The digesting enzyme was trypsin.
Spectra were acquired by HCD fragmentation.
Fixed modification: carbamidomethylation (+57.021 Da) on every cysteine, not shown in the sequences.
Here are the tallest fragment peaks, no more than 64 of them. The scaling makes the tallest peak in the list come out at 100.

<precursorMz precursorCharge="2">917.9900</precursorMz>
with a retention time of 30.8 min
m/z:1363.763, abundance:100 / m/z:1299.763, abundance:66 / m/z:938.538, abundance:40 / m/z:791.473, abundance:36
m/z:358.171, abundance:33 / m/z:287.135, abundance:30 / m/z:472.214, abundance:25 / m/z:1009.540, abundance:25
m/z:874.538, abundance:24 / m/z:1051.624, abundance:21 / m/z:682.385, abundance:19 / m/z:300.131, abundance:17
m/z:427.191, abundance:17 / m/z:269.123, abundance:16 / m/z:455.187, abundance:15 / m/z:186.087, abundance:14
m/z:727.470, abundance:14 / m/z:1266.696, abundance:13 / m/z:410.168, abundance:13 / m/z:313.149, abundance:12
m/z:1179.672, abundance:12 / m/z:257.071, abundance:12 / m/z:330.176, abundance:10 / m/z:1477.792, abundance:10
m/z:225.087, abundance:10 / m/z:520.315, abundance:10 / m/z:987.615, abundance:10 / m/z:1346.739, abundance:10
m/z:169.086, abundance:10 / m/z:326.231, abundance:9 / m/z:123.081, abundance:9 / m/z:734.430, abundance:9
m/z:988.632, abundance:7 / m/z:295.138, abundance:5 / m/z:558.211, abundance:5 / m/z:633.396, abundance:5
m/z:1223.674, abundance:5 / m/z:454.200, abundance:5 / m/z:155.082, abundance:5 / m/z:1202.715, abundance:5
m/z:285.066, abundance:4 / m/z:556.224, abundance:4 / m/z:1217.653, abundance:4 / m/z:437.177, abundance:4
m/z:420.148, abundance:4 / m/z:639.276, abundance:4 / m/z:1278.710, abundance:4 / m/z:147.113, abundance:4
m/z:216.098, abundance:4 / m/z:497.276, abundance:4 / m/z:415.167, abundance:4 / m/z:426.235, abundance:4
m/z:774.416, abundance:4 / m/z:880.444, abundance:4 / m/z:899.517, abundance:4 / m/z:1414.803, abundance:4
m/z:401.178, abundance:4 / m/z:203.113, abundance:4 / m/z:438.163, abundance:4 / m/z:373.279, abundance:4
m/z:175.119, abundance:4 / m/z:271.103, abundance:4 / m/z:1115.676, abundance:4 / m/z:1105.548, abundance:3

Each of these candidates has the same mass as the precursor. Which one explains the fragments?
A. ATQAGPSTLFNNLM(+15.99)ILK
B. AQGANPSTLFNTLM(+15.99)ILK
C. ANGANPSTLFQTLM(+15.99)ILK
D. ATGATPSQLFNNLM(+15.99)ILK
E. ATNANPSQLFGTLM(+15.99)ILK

Pick E, ATNANPSQLFGTLM(+15.99)ILK. b and y ions matched: 4 for A, 4 for B, 5 for C, 4 for D and 15 for E.

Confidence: 0.99
Ion assignments: y1 (147.113), b2-H2O (155.082), NA internal (186.087), TN internal (216.098), b3-H2O (269.123), b3 (287.135), PSQ-H2O internal (295.138), NAN internal (300.131), PSQ internal (313.149), a4 (330.176), b4 (358.171), y3 (373.279), TNAN internal (401.178), PSQL internal (426.235), NPSQ internal (427.191), b5-H2O (454.200), b5-NH3 (455.187), b5 (472.214), y4 (520.315), y5 (633.396), b7-NH3 (639.276), y12^2 (682.385), y7-CH4SO (727.470), y7 (791.473), y8-CH4SO (874.538), y8 (938.538), y9-CH4SO (987.615), y9 (1051.624), y10-CH4SO (1115.676), y10 (1179.672), y11-CH4SO (1202.715), y11 (1266.696), y12-CH4SO (1299.763), y12-NH3 (1346.739), y12 (1363.763), y13 (1477.792)